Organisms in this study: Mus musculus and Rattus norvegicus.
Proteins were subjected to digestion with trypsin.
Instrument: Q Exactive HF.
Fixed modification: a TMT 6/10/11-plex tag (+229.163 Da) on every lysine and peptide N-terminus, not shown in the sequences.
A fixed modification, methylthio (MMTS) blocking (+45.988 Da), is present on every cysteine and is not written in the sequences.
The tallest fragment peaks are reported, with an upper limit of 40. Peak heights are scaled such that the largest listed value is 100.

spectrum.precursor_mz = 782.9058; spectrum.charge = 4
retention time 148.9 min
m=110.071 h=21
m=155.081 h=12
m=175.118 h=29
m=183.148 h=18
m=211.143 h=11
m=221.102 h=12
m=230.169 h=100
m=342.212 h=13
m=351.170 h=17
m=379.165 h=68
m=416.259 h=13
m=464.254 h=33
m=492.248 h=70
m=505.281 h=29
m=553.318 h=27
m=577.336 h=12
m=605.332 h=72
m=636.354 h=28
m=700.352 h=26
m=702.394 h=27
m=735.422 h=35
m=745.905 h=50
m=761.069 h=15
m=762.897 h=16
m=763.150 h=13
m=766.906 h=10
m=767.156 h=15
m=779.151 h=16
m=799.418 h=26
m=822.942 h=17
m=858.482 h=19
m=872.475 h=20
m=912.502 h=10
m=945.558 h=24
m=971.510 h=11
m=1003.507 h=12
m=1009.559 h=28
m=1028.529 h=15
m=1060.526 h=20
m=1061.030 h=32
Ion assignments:
m/z 175.12: y(1) +R
m/z 416.26: y(3) +QL
m/z 553.32: y(4) +H
m/z 700.35: y(5) +M(ox)
m/z 799.42: y(6) +V
m/z 912.50: y(7) +L
m/z 1009.56: y(8) +P
m/z 505.28: y(8)++
m/z 379.17: b(1) +C
m/z 492.25: b(2) +I
m/z 605.33: b(3) +I
m/z 745.91: b(9)++
m/z 822.94: b(11)++ +PG
m/z 872.48: b(12)++ +V
m/z 1003.51: b(14)++ +M(ox)D
m/z 1060.53: b(15)++ +N
m/z 636.35: y(5)-CH4SO
m/z 735.42: y(6)-CH4SO
m/z 945.56: y(8)-CH4SO
m/z 351.17: a(1)
m/z 464.25: a(2)
m/z 577.34: a(3)
m/z 766.91: precursor-CH4SO++++
m/z 155.08: internal PG
m/z 183.15: internal IP-CO
m/z 211.14: internal IP
m/z 702.39: internal NETK
m/z 110.07: Imm-H
m/z 230.17: cleaved tag
m/z 767.16: precursor-CH4SO++++ iso1
m/z 1061.03: b(15)++ iso1
Shortlist:
* CIIPNETKSPGVM(ox)DNPLVM(ox)HQLR (99%)
Modifications: oxidation on M13 and oxidation on M19
Error: -3.7 ppm
Backbone bonds with an ion: 14 of 22
Precursor neutral mass: 3127.594 Da
Residues the ladder does not order: P4-S9, P10-G11, M13-D14, Q21-L22